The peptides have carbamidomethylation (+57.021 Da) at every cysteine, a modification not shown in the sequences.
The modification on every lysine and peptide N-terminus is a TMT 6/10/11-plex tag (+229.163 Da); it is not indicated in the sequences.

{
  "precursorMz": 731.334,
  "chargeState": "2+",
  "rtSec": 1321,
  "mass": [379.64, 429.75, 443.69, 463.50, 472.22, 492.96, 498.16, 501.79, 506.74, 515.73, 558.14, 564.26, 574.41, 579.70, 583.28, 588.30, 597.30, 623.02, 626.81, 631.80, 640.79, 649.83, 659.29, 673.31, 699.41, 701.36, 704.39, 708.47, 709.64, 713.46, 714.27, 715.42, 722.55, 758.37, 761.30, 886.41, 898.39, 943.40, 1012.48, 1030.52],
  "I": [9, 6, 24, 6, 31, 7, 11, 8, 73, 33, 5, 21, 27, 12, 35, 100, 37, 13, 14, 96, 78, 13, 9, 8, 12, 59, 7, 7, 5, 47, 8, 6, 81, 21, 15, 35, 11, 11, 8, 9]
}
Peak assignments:
y_6: 704.39
y_7 +G: 761.30
y_8 +H: 898.39
y_9^2 +N: 506.74
y_10^2 +Y: 588.30
b_3 +GYN: 564.26
b_4 +H: 701.36
b_5 +G: 758.37
b_5^2: 379.64
b_6 +Q: 886.41
b_6^2: 443.69
b_7 +G: 943.40
b_7^2: 472.22
b_8 +S: 1030.52
b_8^2: 515.73
b_9^2 +Y: 597.30
b_10^2 +S: 640.79
y_5-H2O: 558.14
a_4: 673.31
parent-H2O^2: 722.55
Shortlist:
  GYNHGQGSYSY | 0.99
Elemental formula: C62[13C]4H89N16[15N]O21 | Monoisotopic mass: 1460.6523 Da | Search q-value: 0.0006 | Protein match: Interleukin enhancer-binding factor 3 (ILF3, Q12906) | Protein positions: 776-786 | Observed mass: 1460.653 Da | Cleavage: one end was not made by the enzyme | Stretches of unproven order: none

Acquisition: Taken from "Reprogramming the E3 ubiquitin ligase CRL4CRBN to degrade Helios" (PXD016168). Species of origin: Homo sapiens. Conditions of this sample: run type: fraction series; strain: Jurkat; material: cells; health: T-cell acute lymphoblastic leukemia cell line; time: 4 hours; tmt channels: vehicle (DMSO) x3, ALV1 1 µM, ALV2 1 µM; fraction: 7. Enzyme: trypsin. The instrument was Orbitrap Fusion Lumos, and the fragmentation method was CID. Expect fragment mass errors of up to 0.5 m/z.